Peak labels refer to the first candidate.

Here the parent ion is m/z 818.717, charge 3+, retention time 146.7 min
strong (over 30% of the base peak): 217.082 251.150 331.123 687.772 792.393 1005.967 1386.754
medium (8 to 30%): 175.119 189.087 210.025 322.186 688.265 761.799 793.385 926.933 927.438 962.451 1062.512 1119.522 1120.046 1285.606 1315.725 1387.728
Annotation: 175.12 y1, 792.39 y6, 1285.61 y10, 926.93 y15²⁺, 962.45 y16²⁺, 1005.97 y17²⁺, 1062.51 y18²⁺, 1119.52 y19²⁺, 217.08 b2, 331.12 b3, 927.44 b9-H2O, 189.09 a2
Candidate: SENLSATELSHTYTQPEDYIR [90%]
Chemical formula: C105H160N28O40; Calculated mass: 2453.1347 Da; Intensity explained: 57%; From protein: Oxaloacetate decarboxylase (PP_1389, Q88N27); Precursor neutral mass: 2453.129 Da; Order taken from the database: S1-E2, T7-H11, T12-Q15, P16-I20

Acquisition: Taxonomy: Pseudomonas putida KT2440. Recorded for this sample: strain: PaW85 (KT2440 isogenic); material: whole cells; genotype: rluA deletion; medium: M9 glucose + casamino acids; time: mid-log phase. Proteolysis was carried out with trypsin. Spectrometer: LTQ Orbitrap XL.